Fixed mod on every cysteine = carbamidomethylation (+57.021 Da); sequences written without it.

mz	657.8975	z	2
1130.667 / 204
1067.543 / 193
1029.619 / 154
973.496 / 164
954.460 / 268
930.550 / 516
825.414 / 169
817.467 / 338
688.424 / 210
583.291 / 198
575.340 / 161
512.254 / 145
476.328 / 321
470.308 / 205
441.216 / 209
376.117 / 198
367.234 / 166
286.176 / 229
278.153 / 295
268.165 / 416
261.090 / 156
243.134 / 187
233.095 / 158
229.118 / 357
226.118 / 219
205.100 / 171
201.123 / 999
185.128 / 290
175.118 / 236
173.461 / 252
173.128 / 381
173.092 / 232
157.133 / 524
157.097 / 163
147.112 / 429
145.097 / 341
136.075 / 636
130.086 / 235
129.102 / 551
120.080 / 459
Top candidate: ALTVLELSELVK
Est. probability: 0.99
Mods: none
Elemental formula: C60H107N13O19
Theoretical neutral mass: 1313.7806 Da
Cleavages seen: 7 of 11
Annotation:
y1-H2O: 129.102
y1-NH3: 130.086
y1: 147.112
a2: 157.133
b2: 185.128
b3-H2O: 268.165
b3: 286.176
b4-H2O: 367.234
y5: 575.340
y6: 688.424
y7: 817.467
y8: 930.550
y9: 1029.619
y10: 1130.667

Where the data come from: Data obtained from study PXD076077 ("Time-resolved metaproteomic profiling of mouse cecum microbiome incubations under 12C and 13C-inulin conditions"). Digestion: trypsin. MS instrument: Orbitrap Fusion | fragmentation: HCD.